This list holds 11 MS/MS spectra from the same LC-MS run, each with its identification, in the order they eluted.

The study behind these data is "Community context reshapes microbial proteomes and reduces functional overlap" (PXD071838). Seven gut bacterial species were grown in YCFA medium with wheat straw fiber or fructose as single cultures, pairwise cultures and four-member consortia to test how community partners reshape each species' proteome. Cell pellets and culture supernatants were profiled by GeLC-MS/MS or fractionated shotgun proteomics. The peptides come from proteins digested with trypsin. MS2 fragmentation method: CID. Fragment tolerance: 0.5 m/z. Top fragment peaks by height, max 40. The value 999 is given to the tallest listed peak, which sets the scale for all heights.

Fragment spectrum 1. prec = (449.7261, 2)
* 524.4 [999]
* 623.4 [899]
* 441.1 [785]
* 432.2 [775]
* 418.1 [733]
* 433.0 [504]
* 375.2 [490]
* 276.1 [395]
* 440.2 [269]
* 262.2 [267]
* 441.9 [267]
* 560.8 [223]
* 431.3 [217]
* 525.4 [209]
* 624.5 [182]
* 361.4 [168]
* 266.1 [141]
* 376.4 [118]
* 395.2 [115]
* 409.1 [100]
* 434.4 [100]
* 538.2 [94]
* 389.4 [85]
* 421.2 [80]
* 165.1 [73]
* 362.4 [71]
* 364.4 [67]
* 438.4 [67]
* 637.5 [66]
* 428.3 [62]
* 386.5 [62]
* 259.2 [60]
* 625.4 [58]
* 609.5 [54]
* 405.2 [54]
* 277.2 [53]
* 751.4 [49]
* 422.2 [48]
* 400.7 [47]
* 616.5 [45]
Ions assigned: 524.4 y4, 623.4 y5, 441.1 parent-H2O++, 375.2 b3, 276.1 b2, 262.2 y2, 525.4 y4 M+1, 624.5 y5 M+1, 361.4 y3, 376.4 b3 M+1, 538.2 b4, 637.5 b5, 259.2 b2-NH3, 751.4 y6
Proposed peptides:
1) M[Oxidation]QVYVSR - confident
Bonds covered: 5 of 6
From protein: Lysine--tRNA ligase (lysS, A0A1M5ZXE0)
Residues: 115-121
Order not fixed by the main ion series: S6-R7

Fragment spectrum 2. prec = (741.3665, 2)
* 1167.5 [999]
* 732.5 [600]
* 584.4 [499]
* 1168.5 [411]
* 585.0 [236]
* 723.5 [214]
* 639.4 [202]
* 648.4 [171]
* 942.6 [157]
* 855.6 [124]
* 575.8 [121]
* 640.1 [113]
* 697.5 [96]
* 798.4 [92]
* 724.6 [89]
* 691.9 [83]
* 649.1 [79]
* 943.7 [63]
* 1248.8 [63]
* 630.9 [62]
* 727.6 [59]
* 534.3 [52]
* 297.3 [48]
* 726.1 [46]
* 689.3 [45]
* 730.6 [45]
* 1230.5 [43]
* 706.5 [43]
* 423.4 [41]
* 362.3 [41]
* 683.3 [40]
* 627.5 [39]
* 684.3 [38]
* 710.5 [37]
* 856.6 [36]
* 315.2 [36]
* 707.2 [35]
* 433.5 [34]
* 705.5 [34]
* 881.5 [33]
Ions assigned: 1167.5 y12, 732.5 parent-H2O++, 584.4 y12++, 1168.5 y12 M+1, 639.4 y13-H2O++, 648.4 y13++, 942.6 y10, 855.6 y9, 697.5 y7, 798.4 y8, 691.9 y14++, 943.7 y10 M+1, 1248.8 b13, 534.3 y6, 297.3 b3-H2O, 362.3 y4, 627.5 b6, 856.6 y9 M+1, 315.2 b3, 433.5 y5
Proposed peptides:
1) VSQPQSGTYTAGASK - confident
Bonds covered: 11 of 14
From protein: DUF4342 domain-containing protein (SAMN02745229_00656, A0A1M5TXR4)
Residues: 45-59
Order not fixed by the main ion series: P4-Q5, G12-A13, S14-K15

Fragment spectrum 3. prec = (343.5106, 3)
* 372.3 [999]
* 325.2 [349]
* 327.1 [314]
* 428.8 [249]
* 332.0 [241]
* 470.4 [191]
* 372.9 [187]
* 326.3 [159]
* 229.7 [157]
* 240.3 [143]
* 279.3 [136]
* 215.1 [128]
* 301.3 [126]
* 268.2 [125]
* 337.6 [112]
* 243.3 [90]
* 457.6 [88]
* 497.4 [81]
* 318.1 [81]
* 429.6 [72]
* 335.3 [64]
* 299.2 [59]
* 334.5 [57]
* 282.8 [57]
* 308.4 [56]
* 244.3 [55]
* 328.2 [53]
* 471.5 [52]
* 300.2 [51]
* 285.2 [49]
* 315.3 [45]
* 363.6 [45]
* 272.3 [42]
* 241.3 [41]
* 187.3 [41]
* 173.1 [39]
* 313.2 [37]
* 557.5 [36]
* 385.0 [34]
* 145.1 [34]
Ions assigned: 372.3 y6++, 428.8 y7++, 229.7 y4++, 279.3 y5++, 268.2 b3-H2O, 337.6 parent-H2O+++, 457.6 y8++, 173.1 b2, 557.5 y5, 145.1 a2
Proposed peptides:
1) DGLWVSSHK - confident
Bonds covered: 5 of 8
From protein: Beta-mannosidase B (SAMN02745229_03209, A0A1M6BTM0)
Residues: 424-432
Order not fixed by the main ion series: S6-K9

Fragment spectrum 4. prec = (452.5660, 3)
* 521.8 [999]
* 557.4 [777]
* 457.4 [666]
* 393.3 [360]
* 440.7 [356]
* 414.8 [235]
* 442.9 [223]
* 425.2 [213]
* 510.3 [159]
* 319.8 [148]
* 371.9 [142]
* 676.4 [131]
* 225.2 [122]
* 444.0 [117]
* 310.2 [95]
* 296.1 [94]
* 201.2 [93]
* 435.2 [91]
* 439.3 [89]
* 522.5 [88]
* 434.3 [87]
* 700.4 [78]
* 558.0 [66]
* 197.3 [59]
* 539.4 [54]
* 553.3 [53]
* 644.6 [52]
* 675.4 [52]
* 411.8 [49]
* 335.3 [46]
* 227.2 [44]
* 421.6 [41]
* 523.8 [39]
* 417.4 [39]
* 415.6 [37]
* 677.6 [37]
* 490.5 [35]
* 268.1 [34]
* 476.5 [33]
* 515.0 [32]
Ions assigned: 521.8 y8++, 557.4 y9++, 457.4 y7++, 393.3 y6++, 414.8 b7-H2O++, 425.2 b4-H2O, 510.3 y4, 319.8 y5++, 225.2 b2-H2O, 310.2 y2, 296.1 b3-H2O, 439.3 y3, 700.4 b6-H2O, 553.3 b5-H2O, 523.8 b9++
Proposed peptides:
1) ELAEQFKAEYK - confident
Bonds covered: 8 of 10
Order not fixed by the main ion series: E1-L2, Y10-K11

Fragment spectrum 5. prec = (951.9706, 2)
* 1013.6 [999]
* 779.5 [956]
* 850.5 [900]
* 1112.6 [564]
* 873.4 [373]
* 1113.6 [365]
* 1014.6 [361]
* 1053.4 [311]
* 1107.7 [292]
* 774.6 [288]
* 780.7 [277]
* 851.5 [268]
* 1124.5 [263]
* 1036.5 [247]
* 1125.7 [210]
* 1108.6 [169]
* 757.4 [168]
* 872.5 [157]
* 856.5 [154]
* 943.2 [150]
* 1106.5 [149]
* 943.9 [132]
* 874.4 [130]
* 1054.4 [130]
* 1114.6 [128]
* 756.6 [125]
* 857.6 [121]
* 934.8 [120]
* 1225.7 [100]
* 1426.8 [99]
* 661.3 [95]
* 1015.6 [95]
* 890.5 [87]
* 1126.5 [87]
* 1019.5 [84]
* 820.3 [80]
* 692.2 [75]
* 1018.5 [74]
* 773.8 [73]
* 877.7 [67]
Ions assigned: 1013.6 y9, 779.5 y7, 850.5 y8, 1112.6 y10, 1113.6 y10 M+1, 1014.6 y9 M+1, 1053.4 b10, 780.7 y7 M+1, 851.5 y8 M+1, 1124.5 b11, 1036.5 b10-NH3, 1125.7 b11 M+1, 872.5 b9-H2O, 943.2 parent-H2O++, 1106.5 b11-H2O, 1054.4 b10 M+1, 1225.7 y11, 1426.8 y13, 661.3 b7-NH3 or y12-H2O++, 890.5 b9
Proposed peptides:
1) YANAGSNIVYAPTFTASR - probable
Bonds covered: 6 of 17
From protein: Methionine synthase (SAMN02745229_03604, A0A1M6DX32)
Residues: 55-72
Order not fixed by the main ion series: Y1-G5, S6-N7, P12-R18

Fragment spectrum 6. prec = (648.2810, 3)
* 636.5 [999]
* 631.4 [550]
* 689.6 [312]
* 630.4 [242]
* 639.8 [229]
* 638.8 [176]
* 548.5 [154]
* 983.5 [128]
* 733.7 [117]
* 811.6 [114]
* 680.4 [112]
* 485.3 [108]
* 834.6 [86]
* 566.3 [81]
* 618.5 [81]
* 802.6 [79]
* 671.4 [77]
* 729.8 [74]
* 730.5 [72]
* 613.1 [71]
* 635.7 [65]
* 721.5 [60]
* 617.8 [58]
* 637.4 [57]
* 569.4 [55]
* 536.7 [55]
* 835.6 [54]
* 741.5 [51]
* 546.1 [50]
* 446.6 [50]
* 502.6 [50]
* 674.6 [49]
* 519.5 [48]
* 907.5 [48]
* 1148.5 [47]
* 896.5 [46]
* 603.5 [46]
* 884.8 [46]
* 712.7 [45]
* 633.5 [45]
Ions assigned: 631.4 y4-NH3, 689.6 y12++, 630.4 y4-H2O, 811.6 b15++, 680.4 y12-H2O++, 485.3 y3, 834.6 y5, 566.3 b5, 802.6 b15-H2O++, 729.8 b14++, 835.6 y5 M+1
Proposed peptides:
1) ETSTM[Oxidation]PGSAGSSWYYFR - probable
Bonds covered: 4 of 16
From protein: Leucine--tRNA ligase (leuS, A0A1M6BID4)
Residues: 491-507
Order not fixed by the main ion series: E1-M5, P6-S12, W13-Y14, F16-R17

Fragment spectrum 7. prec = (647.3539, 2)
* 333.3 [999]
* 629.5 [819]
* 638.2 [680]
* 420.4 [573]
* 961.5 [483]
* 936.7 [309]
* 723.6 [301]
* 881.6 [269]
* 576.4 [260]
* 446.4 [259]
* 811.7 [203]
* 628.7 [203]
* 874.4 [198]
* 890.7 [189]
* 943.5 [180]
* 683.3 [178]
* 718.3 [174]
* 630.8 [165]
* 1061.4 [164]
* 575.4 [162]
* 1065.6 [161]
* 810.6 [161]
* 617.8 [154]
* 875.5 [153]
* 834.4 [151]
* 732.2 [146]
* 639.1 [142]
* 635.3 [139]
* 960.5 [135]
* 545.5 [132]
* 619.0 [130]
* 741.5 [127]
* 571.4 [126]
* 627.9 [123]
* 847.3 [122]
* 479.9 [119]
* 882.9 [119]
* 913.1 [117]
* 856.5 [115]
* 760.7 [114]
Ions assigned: 333.3 y3, 638.2 parent-H2O++, 420.4 y4, 961.5 b10, 723.6 y7, 881.6 y9, 576.4 y6, 874.4 b9, 943.5 b10-H2O, 810.6 y8, 571.4 b6, 856.5 b9-H2O
Proposed peptides:
1) GIEIASFGVSSVK - confident
Bonds covered: 6 of 12
From protein: Membrane protease subunit, stomatin/prohibitin family, contains C-terminal Zn-ribbon domain (SAMN02745229_00391, A0A1M5ST47)
Residues: 251-263
Order not fixed by the main ion series: G1-I4, G8-V9, S11-K13

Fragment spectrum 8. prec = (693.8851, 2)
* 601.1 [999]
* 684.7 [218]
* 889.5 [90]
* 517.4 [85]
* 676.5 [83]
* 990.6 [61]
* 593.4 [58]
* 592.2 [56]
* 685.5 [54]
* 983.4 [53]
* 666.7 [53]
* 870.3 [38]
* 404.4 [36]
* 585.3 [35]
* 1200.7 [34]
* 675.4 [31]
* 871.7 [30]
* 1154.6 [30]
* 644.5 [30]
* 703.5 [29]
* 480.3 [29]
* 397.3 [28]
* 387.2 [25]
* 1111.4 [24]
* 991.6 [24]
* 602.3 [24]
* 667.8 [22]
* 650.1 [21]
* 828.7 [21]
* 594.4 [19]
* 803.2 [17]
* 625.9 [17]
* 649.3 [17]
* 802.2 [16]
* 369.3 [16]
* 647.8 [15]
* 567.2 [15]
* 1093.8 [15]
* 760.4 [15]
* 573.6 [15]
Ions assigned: 601.1 y10++, 889.5 y7, 517.4 y4, 990.6 y8, 983.4 b9, 404.4 y3, 585.3 b6, 1200.7 y10, 871.7 y7-H2O, 644.5 y11++, 703.5 y5, 480.3 b5-H2O, 397.3 b4, 387.2 y3-NH3, 991.6 y8 M+1
Proposed peptides:
1) VSPLTSVWIQEK - confident
Bonds covered: 8 of 11
From protein: Beta-mannosidase B (SAMN02745229_03209, A0A1M6BTM0)
Residues: 702-713
Order not fixed by the main ion series: P3-L4, Q10-K12

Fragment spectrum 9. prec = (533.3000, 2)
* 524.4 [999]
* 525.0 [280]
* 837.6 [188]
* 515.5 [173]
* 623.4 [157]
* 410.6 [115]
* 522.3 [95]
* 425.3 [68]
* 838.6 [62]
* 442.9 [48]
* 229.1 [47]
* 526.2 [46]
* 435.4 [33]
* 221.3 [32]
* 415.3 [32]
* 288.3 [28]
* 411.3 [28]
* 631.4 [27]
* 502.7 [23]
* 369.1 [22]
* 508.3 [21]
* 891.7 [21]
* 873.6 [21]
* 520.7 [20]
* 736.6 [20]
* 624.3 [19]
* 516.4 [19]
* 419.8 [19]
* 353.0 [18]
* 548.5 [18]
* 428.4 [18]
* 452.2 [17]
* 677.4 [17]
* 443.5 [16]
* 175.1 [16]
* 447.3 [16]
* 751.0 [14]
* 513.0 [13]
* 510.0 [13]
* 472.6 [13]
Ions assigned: 524.4 parent-H2O++, 837.6 y7, 623.4 y5, 410.6 y7-H2O++, 522.3 y4, 425.3 b4-H2O, 838.6 y7 M+1, 229.1 b2, 526.2 b5-H2O, 435.4 y3, 415.3 a4, 288.3 y2, 631.4 b6, 369.1 y6++, 891.7 b8, 873.6 b8-H2O, 624.3 y5 M+1
Proposed peptides:
1) IDTLTSFIR - confident
Bonds covered: 7 of 8
From protein: Ribonuclease R (rnr, A0A1M5QF92)
Residues: 494-502
Order not fixed by the main ion series: I1-D2

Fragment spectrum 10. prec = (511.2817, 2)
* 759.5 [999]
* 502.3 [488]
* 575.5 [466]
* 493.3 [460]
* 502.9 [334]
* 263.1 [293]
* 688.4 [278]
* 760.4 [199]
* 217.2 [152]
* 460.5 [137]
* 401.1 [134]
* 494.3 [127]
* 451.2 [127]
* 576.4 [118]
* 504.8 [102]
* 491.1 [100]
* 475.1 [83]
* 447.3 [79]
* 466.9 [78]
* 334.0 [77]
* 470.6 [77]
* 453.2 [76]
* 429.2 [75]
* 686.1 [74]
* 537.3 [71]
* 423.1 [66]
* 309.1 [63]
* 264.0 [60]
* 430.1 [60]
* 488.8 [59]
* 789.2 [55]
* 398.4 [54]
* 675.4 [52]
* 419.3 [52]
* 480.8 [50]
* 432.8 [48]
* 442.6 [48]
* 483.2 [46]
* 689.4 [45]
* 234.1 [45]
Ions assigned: 759.5 y7, 502.3 parent-H2O++, 575.5 y5, 263.1 b2, 688.4 y6, 760.4 y7 M+1, 217.2 y2-NH3, 460.5 y4, 576.4 y5 M+1, 447.3 b4, 429.2 b4-H2O, 675.4 b6, 419.3 a4, 689.4 y6 M+1, 234.1 y2
Proposed peptides:
1) FDAIDLLSK - confident
Bonds covered: 6 of 8
From protein: Sucrose phosphorylase (SAMN02745229_01878, A0A1M5Z0U6)
Residues: 180-188
Order not fixed by the main ion series: F1-D2, S8-K9

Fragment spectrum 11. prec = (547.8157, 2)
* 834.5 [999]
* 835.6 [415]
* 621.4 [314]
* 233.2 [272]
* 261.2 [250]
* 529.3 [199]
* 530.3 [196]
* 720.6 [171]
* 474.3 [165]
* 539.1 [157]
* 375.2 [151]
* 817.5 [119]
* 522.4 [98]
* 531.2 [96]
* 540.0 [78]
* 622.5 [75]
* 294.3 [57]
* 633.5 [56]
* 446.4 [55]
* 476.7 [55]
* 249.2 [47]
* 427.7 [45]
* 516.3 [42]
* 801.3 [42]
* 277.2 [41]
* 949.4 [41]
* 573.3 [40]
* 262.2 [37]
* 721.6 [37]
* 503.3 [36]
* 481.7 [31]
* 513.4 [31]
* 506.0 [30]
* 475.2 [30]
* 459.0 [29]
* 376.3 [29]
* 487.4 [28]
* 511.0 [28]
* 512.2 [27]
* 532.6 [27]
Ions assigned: 834.5 y7, 835.6 y7 M+1, 621.4 y5, 233.2 a2, 261.2 b2, 720.6 y6, 474.3 b4, 539.1 parent-H2O++, 375.2 b3, 817.5 y7-NH3, 522.4 y4, 622.5 y5 M+1, 294.3 y2, 801.3 b7, 277.2 y2-NH3, 573.3 b5, 721.6 y6 M+1, 475.2 b4 M+1, 376.3 b3 M+1
Proposed peptides:
1) FINVVDLFK - confident
Bonds covered: 5 of 8
From protein: Probable phosphoketolase (SAMN02745229_01966, A0A1M5Z387)
Residues: 659-667
Order not fixed by the main ion series: F1-I2, D6-L7, F8-K9